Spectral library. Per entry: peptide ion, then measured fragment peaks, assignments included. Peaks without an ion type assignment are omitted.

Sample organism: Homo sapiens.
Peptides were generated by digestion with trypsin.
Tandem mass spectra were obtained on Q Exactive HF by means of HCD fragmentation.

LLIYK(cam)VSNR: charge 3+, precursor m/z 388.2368
86.0971	100	immonium L/I
112.0876	1	immonium R-NH3
136.0757	18	immonium Y
158.0927	2	y1-NH3
175.1190	9	y1
199.1805	28	a2
227.1753	6	b2
249.1597	7	int(IY-CO)
272.1357	1	y2-NH3
277.1552	1	int(IY)
289.1612	1	y2
330.6929	8	y5 2+
349.1885	1	int(YK(cam))
359.1673	1	y3-NH3
376.1937	12	y3
412.2248	11	y6 2+
448.2573	1	int(YK(cam)V)
457.2506	1	y4-H2O
468.7678	6	y7 2+
475.2628	25	y4
525.3101	1	y8 2+
643.3522	1	y5-NH3
660.3782	16	y5
823.4412	15	y6
Match confidence: 0.90

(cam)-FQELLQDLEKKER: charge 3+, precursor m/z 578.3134
120.0810	30	immonium F
175.1186	21	y1
177.1022	100	a1
215.1387	11	int(EL-CO)
240.0973	2	int(QE-H2O)
242.1506	3	int(LQ)
243.1342	13	int(EL)
244.0931	4	int(QD)
258.1089	4	int(QE)
304.1617	7	y2
333.1555	8	b2
357.1755	3	int(LQD)
371.1901	3	int(QEL)
401.7416	4	y6 2+
432.2554	12	y3
459.2534	3	y7 2+
462.1972	12	b3
514.2782	13	y8-H2O 2+
514.7747	15	y8-NH3 2+
523.2850	10	y8 2+
560.3520	16	y4
575.2841	4	b4
636.3646	15	y10 2+
689.3954	16	y5
691.8899	15	y11-H2O 2+
700.8908	26	y11 2+
755.9142	10	y12-H2O 2+
756.4083	30	y12-NH3 2+
764.9175	4	y12 2+
802.4764	18	y6
917.5035	31	y7
1028.5353	8	y8-NH3
1045.5586	24	y8
1158.6487	9	y9
1159.6582	9	y9 13C
Match confidence: 0.85

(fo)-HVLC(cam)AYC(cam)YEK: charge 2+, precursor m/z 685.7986
101.1080	2	immonium K
102.0553	7	immonium E
110.0716	41	immonium H
129.1025	31	y1-H2O
130.0864	15	y1-NH3
133.0431	8	immonium C(cam)
136.0759	30	immonium Y
138.0665	9	a1
147.1126	18	y1
166.0611	100	b1
185.1650	3	int(VL-CO)
213.1596	3	int(VL)
232.0749	5	int(C(cam)A)
237.1344	27	a2
247.1188	6	b2-H2O
258.1451	10	y2-H2O
265.1295	58	b2
274.1231	3	int(LC(cam))
276.1559	7	y2
296.1066	3	int(YC(cam)-CO)
324.1018	6	int(YC(cam))
345.1608	3	int(LC(cam)A)
350.2194	2	a3
360.2013	2	b3-H2O
378.2139	11	b3
395.1381	9	int(C(cam)AY)
439.2176	9	y3
453.1463	3	int(C(cam)YE)
510.2512	2	a4
538.2403	5	b4
599.2451	11	y4
609.2766	3	b5
676.7876	10	prec-H2O 2+
762.3090	7	y5
833.3406	8	y6
993.3784	20	y7
1106.4694	19	y8
Match confidence: 0.90

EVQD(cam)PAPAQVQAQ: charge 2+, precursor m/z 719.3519
101.0713	64	immonium Q
129.0657	5	y1-H2O
130.0499	46	y1-NH3
147.0763	100	y1
200.1032	14	y2-H2O
201.0872	24	y2-NH3
201.1233	20	a2
211.1073	20	b2-H2O
218.1133	77	y2
297.1556	86	int(PAQ)
299.1720	13	int(AQV)
328.1607	26	y3-H2O
329.1461	11	y3-NH3
337.1859	6	int(PAPA)
339.1668	41	b3-H2O
341.1449	26	int(D(cam)PA)
346.1715	11	y3
357.1756	17	b3
396.2250	31	int(PAQV)
445.2424	5	y4
465.2468	19	int(PAPAQ)
469.2024	14	int(QD(cam)PA)
511.2146	49	b4-H2O
524.2858	25	int(PAQVQ)
529.2247	25	b4
564.3141	12	int(PAPAQV)
697.3175	20	b6
724.3621	5	y7-NH3
741.3860	27	y7
847.3945	5	b8-H2O
865.3936	10	b8
909.4757	11	y9
993.4536	14	b9
Match confidence: 0.90